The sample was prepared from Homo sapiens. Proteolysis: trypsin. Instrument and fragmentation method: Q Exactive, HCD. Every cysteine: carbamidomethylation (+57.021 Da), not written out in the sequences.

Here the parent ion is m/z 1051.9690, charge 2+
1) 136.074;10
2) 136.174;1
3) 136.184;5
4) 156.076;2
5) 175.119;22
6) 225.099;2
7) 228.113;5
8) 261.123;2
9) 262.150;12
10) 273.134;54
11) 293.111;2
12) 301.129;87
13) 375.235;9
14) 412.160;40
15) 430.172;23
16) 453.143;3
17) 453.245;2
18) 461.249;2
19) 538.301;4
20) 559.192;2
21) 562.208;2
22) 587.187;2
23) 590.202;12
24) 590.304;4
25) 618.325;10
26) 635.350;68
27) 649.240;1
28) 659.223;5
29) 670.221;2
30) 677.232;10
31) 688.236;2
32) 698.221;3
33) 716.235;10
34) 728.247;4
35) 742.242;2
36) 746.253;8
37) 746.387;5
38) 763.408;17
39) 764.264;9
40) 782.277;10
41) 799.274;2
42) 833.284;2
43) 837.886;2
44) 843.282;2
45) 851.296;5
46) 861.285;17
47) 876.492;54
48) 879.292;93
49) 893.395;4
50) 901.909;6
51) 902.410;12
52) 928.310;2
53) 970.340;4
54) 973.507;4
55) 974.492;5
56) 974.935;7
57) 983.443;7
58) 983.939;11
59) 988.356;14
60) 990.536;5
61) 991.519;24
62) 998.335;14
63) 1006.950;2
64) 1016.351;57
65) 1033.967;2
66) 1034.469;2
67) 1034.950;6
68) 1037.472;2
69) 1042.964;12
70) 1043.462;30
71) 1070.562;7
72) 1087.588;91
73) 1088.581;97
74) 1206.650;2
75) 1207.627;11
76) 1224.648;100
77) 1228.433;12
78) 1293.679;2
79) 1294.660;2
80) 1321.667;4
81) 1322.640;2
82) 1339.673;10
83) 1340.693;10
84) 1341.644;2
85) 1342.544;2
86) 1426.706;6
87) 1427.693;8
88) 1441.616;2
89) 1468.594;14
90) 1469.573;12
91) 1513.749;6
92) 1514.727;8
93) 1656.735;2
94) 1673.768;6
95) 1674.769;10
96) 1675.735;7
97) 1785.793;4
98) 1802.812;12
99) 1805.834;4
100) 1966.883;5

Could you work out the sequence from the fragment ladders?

Precursor at m/z 1051.9690 and 2+, hence neutral mass 2101.923 Da.

y ions in order from the C-terminus, measured from water plus a proton (19.018):
y1 175.119: +156.101 = R
y2 262.150: +87.031 = S
y3 375.235: +113.085 = L/I
y4 538.301: +163.066 = Y
y5 635.350: +97.049 = P
y6 763.408: +128.058 = Q
y7 876.492: +113.084 = L/I
y8 990.536: +114.044 = N
y9 1087.588: +97.052 = P
y10 1224.648: +137.060 = H
y11 1339.673: +115.025 = D
y12 1426.706: +87.033 = S
y13 1513.749: +87.043 = S
y14 1673.768: +160.019 = C(+57.02)
y15 1802.812: +129.044 = E
Remaining mass between the last y ion and MH+: 300.12 = a gap that could be H + Y, or N + W

b series | from N-terminus | start H+ (1.007):
b2 301.129: +300.122 = a gap that could be H + Y, or N + W
b3 430.172: +129.043 = E
b4 590.202: +160.030 = C(+57.02)
b5 677.232: +87.030 = S
b6 764.264: +87.032 = S
b7 879.292: +115.028 = D
b8 1016.351: +137.059 = H
b? 1468.594: +452.243 = residues left unassigned

From these steps alone: <300.122>ECSSDHPNLQPYLSR. Leu and Ile weigh the same, so both are written L.

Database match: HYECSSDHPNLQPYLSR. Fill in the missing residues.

300.122 Da is HY, whose residues add up to 300.122.
Total: 2101.928 Da calculated, 2101.923 Da from the precursor.

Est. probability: 99%
Labelled peaks:
ion	m/z
imm Y	136.074
y(1)	175.119
int(PY)	261.123
y(2)	262.150
a(2)	273.134
int(YE)	293.111
b(2)	301.129
y(3)	375.235
b(3)-H2O	412.160
b(3)	430.172
int(YEC)	453.143
int(PNLQ)	453.245
y(4)	538.301
a(4)	562.208
b(4)	590.202
y(5)-NH3	618.325
y(5)	635.350
a(5)	649.240
b(5)-H2O	659.223
b(5)	677.232
b(6)-H2O	746.253
y(6)-NH3	746.387
y(6)	763.408
b(6)	764.264
a(7)	851.296
b(7)-H2O	861.285
y(7)	876.492
b(7)	879.292
y(15)-NH3++	893.395
y(15)++	901.909
y(15)++ isotope	902.410
y(8)-NH3	973.507
y(16)-NH3++	974.935
y(16)++	983.443
y(16)++ isotope	983.939
a(8)	988.356
y(8)	990.536
b(8)-H2O	998.335
b(8)	1016.351
p-H2O++	1042.964
p-NH3++	1043.462
y(9)-NH3	1070.562
y(9)	1087.588
y(9) isotope	1088.581
y(10)-NH3	1207.627
y(10)	1224.648
y(11)-H2O	1321.667
y(11)-NH3	1322.640
y(11)	1339.673
y(12)	1426.706
b(12)	1468.594
y(13)	1513.749
y(14)-NH3	1656.735
y(14)	1673.768
y(14) isotope	1674.769
y(15)-NH3	1785.793
y(15)	1802.812